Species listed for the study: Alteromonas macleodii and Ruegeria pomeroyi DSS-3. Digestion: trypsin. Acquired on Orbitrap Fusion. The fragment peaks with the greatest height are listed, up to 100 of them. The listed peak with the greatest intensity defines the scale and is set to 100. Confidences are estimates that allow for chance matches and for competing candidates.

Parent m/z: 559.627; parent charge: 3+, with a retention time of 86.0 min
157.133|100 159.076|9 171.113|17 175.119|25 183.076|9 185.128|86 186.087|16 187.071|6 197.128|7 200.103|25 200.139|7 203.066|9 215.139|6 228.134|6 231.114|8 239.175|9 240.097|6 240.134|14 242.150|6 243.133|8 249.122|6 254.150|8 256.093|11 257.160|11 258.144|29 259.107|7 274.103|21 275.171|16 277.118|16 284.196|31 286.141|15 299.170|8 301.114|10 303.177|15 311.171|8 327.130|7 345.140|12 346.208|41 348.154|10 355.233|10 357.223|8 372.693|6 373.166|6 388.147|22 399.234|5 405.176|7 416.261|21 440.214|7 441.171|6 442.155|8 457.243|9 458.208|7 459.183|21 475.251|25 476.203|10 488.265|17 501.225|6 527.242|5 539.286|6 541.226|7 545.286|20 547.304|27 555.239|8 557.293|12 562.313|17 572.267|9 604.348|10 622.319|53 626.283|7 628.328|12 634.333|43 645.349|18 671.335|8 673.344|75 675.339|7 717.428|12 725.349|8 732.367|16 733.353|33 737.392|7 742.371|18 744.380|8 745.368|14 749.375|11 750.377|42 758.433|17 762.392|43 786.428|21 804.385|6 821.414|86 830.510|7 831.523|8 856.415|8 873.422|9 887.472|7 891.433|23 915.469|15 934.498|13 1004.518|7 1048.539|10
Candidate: RVTMGQLEQSMIQR - 0.90
Modified residues: none
Bond coverage: 11 of 13
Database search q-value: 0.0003
From protein: Polyhydroxyalkanoate depolymerase, intracellular (phaZ, Q5LTW9)
Organism: Ruegeria pomeroyi
Stretches of unproven order: R1-T3
Peaks accounted for:
* 175.119 = y1
* 299.170 = GQL internal
* 303.177 = y2
* 327.130 = EQS-H2O internal
* 345.140 = EQS internal
* 357.223 = b3
* 372.693 = y6-H2O(2+)
* 399.234 = y3-NH3
* 416.261 = y3
* 488.265 = b4
* 545.286 = b5
* 547.304 = y4
* 634.333 = y5
* 645.349 = a6
* 673.344 = b6
* 744.380 = y6-H2O
* 745.368 = y6-NH3
* 758.433 = a7
* 762.392 = y6
* 786.428 = b7
* 873.422 = y7-H2O
* 887.472 = a8
* 891.433 = y7
* 915.469 = b8
* 1004.518 = y8
Probably co-isolated: ALVASDANIAQFEAQK/3 at m/z 559.29, with b2 185.128, y2 275.171, b3 284.196, y3 346.208, b4 355.233, y4 475.251, b6 557.293, y5 622.319, b7 628.328, b8 742.371, y6 750.377, y7 821.414, y8 934.498, y9 1048.539